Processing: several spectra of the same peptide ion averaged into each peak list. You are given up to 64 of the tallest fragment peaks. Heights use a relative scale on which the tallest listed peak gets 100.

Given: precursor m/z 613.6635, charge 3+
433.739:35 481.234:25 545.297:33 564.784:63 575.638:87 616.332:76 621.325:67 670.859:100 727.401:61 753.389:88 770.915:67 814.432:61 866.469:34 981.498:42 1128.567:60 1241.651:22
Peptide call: GGPSSLVIFDIHALQER
How sure: confident
Theoretical neutral mass: 1837.9686 Da; Share of listed intensity explained: 100%; Residues the ladder does not order: L14-R17
Marked peaks: y7^2 (433.739); b6-H2O (481.234); y4 (545.297); y9^2 (564.784); y15^3 (575.638); y5 (616.332); y10^2 (621.325); y11^2 (670.859); y12^2 (727.401); y6 (753.389); y13^2 (770.915); y14^2 (814.432); y7 (866.469); y8 (981.498); y9 (1128.567); y10 (1241.651)

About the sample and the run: Biological source: Zea mays. Fragmentation mode: CID.